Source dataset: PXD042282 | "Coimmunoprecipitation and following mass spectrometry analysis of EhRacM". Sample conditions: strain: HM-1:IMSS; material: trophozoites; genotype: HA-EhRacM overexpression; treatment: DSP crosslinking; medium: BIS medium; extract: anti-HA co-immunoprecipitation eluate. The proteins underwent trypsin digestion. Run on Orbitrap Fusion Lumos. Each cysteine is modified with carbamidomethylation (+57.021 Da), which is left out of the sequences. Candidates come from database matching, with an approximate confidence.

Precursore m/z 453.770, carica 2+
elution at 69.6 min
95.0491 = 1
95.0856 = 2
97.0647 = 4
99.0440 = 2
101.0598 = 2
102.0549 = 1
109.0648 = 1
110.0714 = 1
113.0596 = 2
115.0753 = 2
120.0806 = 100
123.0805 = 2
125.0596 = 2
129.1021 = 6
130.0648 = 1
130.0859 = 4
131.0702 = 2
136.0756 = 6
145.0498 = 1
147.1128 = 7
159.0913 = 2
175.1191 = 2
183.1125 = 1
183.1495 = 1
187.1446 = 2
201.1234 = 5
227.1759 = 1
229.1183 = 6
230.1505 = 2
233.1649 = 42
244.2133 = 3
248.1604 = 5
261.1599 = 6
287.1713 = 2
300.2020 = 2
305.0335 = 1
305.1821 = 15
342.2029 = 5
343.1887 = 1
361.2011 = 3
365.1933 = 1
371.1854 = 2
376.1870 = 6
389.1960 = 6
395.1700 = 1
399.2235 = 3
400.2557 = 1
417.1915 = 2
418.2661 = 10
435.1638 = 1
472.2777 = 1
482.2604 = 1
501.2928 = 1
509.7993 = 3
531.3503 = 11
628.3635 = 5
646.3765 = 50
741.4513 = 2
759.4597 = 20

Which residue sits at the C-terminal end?
K = lysine.

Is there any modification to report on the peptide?
Negative.

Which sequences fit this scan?
FLDLLGTK - high

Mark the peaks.
m/z 120.0806: Imm-F
m/z 129.1021: y1-H2O
m/z 130.0859: y1-NH3
m/z 147.1128: y1
m/z 201.1234: y4-NH3++
m/z 227.1759: internal-LL
m/z 229.1183: internal-LD
m/z 230.1505: y2-H2O
m/z 233.1649: a2
m/z 248.1604: y2
m/z 261.1599: b2
m/z 287.1713: y3-H2O
m/z 305.1821: y3
m/z 342.2029: internal-LDL
m/z 376.1870: b3
m/z 399.2235: internal-DLLG
m/z 400.2557: y4-H2O
m/z 418.2661: y4
m/z 531.3503: y5
m/z 628.3635: y6-H2O
m/z 646.3765: y6
m/z 741.4513: y7-H2O
m/z 759.4597: y7

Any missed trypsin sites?
Missed sites: 0.

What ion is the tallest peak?
The ion Imm-F accounts for m/z 120.0806: the immonium ion of phenylalanine.

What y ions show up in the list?
y1, y2, y3, y4, y5, y6 and y7.